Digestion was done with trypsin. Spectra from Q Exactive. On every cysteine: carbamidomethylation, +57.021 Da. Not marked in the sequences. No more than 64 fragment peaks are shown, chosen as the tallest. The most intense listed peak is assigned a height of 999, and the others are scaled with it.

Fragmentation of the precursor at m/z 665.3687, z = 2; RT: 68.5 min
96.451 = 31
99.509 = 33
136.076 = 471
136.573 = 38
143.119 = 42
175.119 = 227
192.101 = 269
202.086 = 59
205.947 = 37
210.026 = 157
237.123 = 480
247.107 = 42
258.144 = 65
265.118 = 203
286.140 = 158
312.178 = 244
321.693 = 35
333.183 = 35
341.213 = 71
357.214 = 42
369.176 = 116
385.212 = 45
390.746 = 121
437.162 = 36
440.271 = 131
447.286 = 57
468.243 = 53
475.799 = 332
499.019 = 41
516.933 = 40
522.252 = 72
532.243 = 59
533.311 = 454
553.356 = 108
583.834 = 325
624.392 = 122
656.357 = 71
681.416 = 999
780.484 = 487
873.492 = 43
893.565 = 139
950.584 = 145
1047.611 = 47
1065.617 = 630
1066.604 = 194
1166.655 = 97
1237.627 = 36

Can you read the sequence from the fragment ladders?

Precursor at m/z 665.3687 and 2+, hence neutral mass 1328.723 Da.

Here is the y series, read from the C-terminus and starting from water plus a proton (19.018):
y1 175.119: +156.101 = R
y2 312.178: +137.059 = H
y3 440.271: +128.093 = K
y4 553.356: +113.085 = L/I
y5 624.392: +71.036 = A
y6 681.416: +57.024 = G
y7 780.484: +99.068 = V
y8 893.565: +113.081 = L/I
y9 950.584: +57.019 = G
y10 1065.617: +115.033 = a mass that would fit D
y11 1166.655: +101.038 = T
The last y ion falls 163.08 short of MH+, which corresponds to Y

b series, N-terminal residue first, counted from a proton (1.007):
b2 265.118: +264.111 = possibly T + Y
b4 437.162: +172.044 = possibly D + G

Partial sequence: YT<115.033>GLVGALKHR. Read L as L or I.

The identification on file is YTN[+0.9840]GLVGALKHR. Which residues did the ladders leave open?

115.033: N[+0.9840], 115.027 by calculation
Whole peptide: calculated 1328.720 Da, measured 1328.723.

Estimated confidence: 0.99
Peak assignments:
imm Y: 136.076
y1: 175.119
a2: 237.123
b2-18: 247.107
b2: 265.118
internal N[+0.9840]GL: 286.140
y2: 312.178
y6^2+: 341.213
y7^2+: 390.746
b4: 437.162
y3: 440.271
y8^2+: 447.286
y9^2+: 475.799
b5-18: 532.243
y10^2+: 533.311
y4: 553.356
y11^2+: 583.834
y5: 624.392
precursor-18^2+: 656.357
y6: 681.416
y7: 780.484
y8: 893.565
y9: 950.584
y10: 1065.617
y11: 1166.655